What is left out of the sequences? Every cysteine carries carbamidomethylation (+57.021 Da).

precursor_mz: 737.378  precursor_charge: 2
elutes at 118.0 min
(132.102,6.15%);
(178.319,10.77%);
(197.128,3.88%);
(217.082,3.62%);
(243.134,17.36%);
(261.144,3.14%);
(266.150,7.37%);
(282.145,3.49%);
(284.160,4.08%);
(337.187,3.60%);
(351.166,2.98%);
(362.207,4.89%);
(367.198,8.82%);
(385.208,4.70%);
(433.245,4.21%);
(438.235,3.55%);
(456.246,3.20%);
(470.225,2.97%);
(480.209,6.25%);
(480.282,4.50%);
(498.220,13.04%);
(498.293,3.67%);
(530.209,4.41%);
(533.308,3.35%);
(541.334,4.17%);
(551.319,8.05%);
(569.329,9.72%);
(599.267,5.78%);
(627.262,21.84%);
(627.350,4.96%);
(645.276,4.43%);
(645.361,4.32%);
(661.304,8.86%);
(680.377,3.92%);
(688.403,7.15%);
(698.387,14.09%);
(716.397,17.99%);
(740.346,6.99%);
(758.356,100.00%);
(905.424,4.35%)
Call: APSVTLFPPSSEEL
Match probability: 0.90
Could also be: none in contention
PTMs: none; Chemical formula: C67H104N14O23; Theoretical neutral mass: 1472.7399 Da; Backbone bonds with an ion: 6 of 13; Measured neutral mass: 1472.741 Da; Specificity: one end was not made by the enzyme; Order not fixed by the main ion series: A1-T5, P9-E12
Fragment assignments:
(132.102,6.15%) y1;
(178.319,10.77%) unassigned;
(197.128,3.88%) unassigned;
(217.082,3.62%) SE internal;
(243.134,17.36%) y2-18;
(261.144,3.14%) y2;
(266.150,7.37%) PSV-18 internal;
(282.145,3.49%) PPS internal;
(284.160,4.08%) PSV internal;
(337.187,3.60%) b4-18;
(351.166,2.98%) unassigned;
(362.207,4.89%) TLF internal;
(367.198,8.82%) unassigned;
(385.208,4.70%) PSVT internal;
(433.245,4.21%) unassigned;
(438.235,3.55%) b5-18;
(456.246,3.20%) b5;
(470.225,2.97%) unassigned;
(480.209,6.25%) unassigned;
(480.282,4.50%) unassigned;
(498.220,13.04%) PPSSE internal;
(498.293,3.67%) PSVTL internal;
(530.209,4.41%) PSSEE internal;
(533.308,3.35%) unassigned;
(541.334,4.17%) a6;
(551.319,8.05%) b6-18;
(569.329,9.72%) b6;
(599.267,5.78%) unassigned;
(627.262,21.84%) PPSSEE internal;
(627.350,4.96%) unassigned;
(645.276,4.43%) unassigned;
(645.361,4.32%) PSVTLF internal;
(661.304,8.86%) y6;
(680.377,3.92%) unassigned;
(688.403,7.15%) a7;
(698.387,14.09%) b7-18;
(716.397,17.99%) b7;
(740.346,6.99%) y7-18;
(758.356,100.00%) y7;
(905.424,4.35%) y8

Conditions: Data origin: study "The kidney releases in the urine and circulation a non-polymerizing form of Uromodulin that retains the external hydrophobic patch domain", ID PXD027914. Sample species: Homo sapiens. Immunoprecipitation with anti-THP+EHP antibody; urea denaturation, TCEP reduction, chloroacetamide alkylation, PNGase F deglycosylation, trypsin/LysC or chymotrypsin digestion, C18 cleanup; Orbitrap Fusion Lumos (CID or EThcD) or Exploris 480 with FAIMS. Conditions of this sample: method: Orbitrap Fusion Lumos, chymotrypsin digest, EThcD. Cleavage enzyme: chymotrypsin. Fragmentation type: HCD.